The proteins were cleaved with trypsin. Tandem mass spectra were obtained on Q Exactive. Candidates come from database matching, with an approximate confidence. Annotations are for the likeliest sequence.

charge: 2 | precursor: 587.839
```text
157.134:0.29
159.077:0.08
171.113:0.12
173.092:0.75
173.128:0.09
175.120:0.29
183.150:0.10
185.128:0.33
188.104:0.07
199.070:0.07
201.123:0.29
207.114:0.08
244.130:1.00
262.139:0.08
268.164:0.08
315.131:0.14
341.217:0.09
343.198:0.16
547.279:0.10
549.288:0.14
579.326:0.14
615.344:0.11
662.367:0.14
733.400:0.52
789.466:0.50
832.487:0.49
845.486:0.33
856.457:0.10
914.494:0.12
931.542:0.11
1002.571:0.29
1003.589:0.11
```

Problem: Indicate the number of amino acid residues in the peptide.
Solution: 12 residues.

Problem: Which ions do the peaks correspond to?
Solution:
m/z 157.134: internal AL-CO
m/z 171.113: internal AV
m/z 173.092: b2
m/z 185.128: internal AL
m/z 244.130: b3
m/z 262.139: y2
m/z 341.217: internal AAVV
m/z 343.198: b4
m/z 549.288: y5
m/z 579.326: precursor-NH3 2+
m/z 662.367: y6
m/z 733.400: y7
m/z 832.487: y8
m/z 931.542: y9
m/z 1002.571: y10

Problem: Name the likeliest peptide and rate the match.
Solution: TAAVVALTSVDK
Assignment confidence: very high, 99%